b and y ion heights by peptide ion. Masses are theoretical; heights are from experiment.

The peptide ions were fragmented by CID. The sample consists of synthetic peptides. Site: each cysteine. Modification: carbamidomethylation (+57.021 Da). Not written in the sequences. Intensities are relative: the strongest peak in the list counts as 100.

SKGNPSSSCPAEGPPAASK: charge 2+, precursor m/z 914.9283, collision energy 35
305.182 : 6% y3 | 376.219 : 6% y4 |
387.199 : 17% b4 | 414.217 : 1% y9(2+) |
453.193 : 1% b9(2+) | 473.272 : 14% y5 |
484.251 : 3% b5 | 537.238 : 1% b11(2+) |
542.758 : 1% y11(2+) | 570.325 : 37% y6 |
571.283 : 17% b6 | 627.346 : 100% y7 |
629.790 : 1% y13(2+) | 658.315 : 11% b7 |
673.306 : 4% y14(2+) | 678.796 : 3% b14(2+) |
721.833 : 32% y15(2+) | 727.322 : 3% b15(2+) |
745.348 : 16% b8 | 756.389 : 21% y8 |
762.841 : 7% b16(2+) | 778.854 : 4% y16(2+) |
798.360 : 11% b17(2+) | 807.365 : 8% y17(2+) |
827.426 : 6% y9 | 841.876 : 6% b18(2+) |
871.412 : 8% y18(2+) | 905.378 : 47% b9 |
924.479 : 58% y10 | 1002.431 : 2% b10 |
1073.468 : 21% b11 | 1084.509 : 35% y11 |
1171.541 : 31% y12 | 1202.511 : 75% b12 |
1258.573 : 28% y13 | 1259.532 : 47% b13 |
1345.605 : 13% y14 | 1356.585 : 10% b14 |
1442.658 : 86% y15 | 1453.638 : 2% b15 |
1524.675 : 10% b16 | 1556.701 : 4% y16 |
1595.712 : 13% b17 | 1613.722 : 11% y17 |
1682.744 : 1% b18

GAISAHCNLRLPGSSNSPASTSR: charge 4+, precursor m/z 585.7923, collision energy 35
175.119 : 1% y1 | 182.103 : 1% y3(2+) |
225.619 : 1% y4(2+) | 242.150 : 1% b3 |
261.138 : 1% y5(2+) | 262.151 : 1% y2 |
269.143 : 1% b6(2+) | 309.664 : 46% y6(2+) |
329.182 : 1% b4 | 349.158 : 1% b7(2+) |
353.180 : 7% y7(2+) | 360.850 : 1% b10(3+) |
363.199 : 5% y3 | 400.219 : 1% b5 |
406.179 : 1% b8(2+) | 410.201 : 1% y8(2+) |
430.896 : 1% b12(3+) | 449.903 : 19% b13(3+) |
450.231 : 19% y4 | 462.721 : 1% b9(2+) |
497.233 : 1% y10(2+) | 507.925 : 1% b15(3+) |
510.606 : 1% y15(3+) | 521.268 : 18% y5 |
525.744 : 1% y11(2+) | 540.772 : 4% b10(2+) |
545.939 : 7% b16(3+) | 574.271 : 2% y12(2+) |
574.950 : 100% b17(3+) | 597.314 : 3% b11(2+) |
601.964 : 11% y17(3+) | 607.300 : 1% b18(3+) |
618.321 : 59% y6 | 630.979 : 7% b19(3+) |
647.650 : 1% y18(3+) | 671.329 : 1% y19(3+) |
674.351 : 2% b13(2+) | 697.309 : 1% b7 |
700.340 : 2% y20(3+) | 705.353 : 5% y7 |
708.863 : 2% y14(2+) | 717.867 : 6% b14(2+) |
722.683 : 1% b22(3+) | 761.383 : 12% b15(2+) |
761.713 : 12% y22(3+) | 765.405 : 1% y15(2+) |
811.352 : 1% b8 | 818.405 : 37% b16(2+) |
819.396 : 14% y8 | 822.427 : 1% y16(2+) |
861.921 : 44% b17(2+) | 902.442 : 1% y17(2+) |
910.447 : 1% b18(2+) | 945.966 : 1% b19(2+) |
989.482 : 1% b20(2+) | 1006.490 : 1% y19(2+) |
1080.537 : 1% b10 | 1193.621 : 1% b11

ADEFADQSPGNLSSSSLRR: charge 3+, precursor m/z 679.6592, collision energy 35
222.656 : 1% y3(2+) | 266.172 : 1% y4(2+) |
309.688 : 1% y5(2+) | 316.114 : 6% b3 |
331.220 : 1% y2 | 353.204 : 1% y6(2+) |
396.720 : 1% y7(2+) | 444.304 : 1% y3 |
453.262 : 1% y8(2+) | 463.182 : 9% b4 |
510.283 : 1% y9(2+) | 531.336 : 1% y4 |
534.219 : 8% b5 | 538.794 : 1% y10(2+) |
587.320 : 25% y11(2+) | 618.368 : 4% y5 |
630.836 : 38% y12(2+) | 649.246 : 6% b6 |
694.866 : 32% y13(2+) | 705.400 : 1% y6 |
752.379 : 78% y14(2+) | 777.305 : 7% b7 |
787.898 : 100% y15(2+) | 861.432 : 57% y16(2+) |
864.337 : 6% b8 | 905.516 : 1% y8 |
925.953 : 14% y17(2+) | 931.929 : 1% b18(2+) |
961.390 : 1% b9 | 983.467 : 1% y18(2+) |
1018.411 : 1% b10 | 1019.559 : 1% y9 |
1132.454 : 1% b11 | 1173.633 : 1% y11 |
1245.538 : 1% b12 | 1260.666 : 1% y12 |
1332.570 : 1% b13